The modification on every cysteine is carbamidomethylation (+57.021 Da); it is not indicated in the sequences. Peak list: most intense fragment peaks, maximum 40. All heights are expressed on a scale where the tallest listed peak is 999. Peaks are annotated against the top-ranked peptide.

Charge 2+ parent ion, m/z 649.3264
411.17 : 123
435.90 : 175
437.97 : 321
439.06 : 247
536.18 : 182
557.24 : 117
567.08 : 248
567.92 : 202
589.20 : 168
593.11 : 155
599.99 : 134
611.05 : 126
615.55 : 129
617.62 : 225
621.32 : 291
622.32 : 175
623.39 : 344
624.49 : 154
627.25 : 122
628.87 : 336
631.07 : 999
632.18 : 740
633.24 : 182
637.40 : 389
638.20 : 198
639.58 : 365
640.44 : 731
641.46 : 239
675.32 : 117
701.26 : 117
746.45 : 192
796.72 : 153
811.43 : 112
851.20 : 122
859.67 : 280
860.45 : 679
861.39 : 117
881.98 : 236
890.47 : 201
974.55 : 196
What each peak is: y7 675.32 | y8 +A 746.45 | y9 +I 859.67 | y10 +D 974.55 | b5 623.39 | a3 411.17 | precursor-18^2 640.44 | b5 isotope 624.49
Leading candidate: YCDIASLGSLAK
Probability correct: 0.90
Modified residues: only the fixed ones | Molecular formula: C56H92N14O19S | Theoretical neutral mass: 1296.6384 Da | Precursor error: -0.1 ppm | Intensity explained: 21% | Cleavages seen: 4 of 11 | Neutral mass: 1296.638 Da

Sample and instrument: The proteins had been digested by trypsin. Fragmentation mode: CID. Fragments were measured at unit resolution, so match them within 0.5 m/z.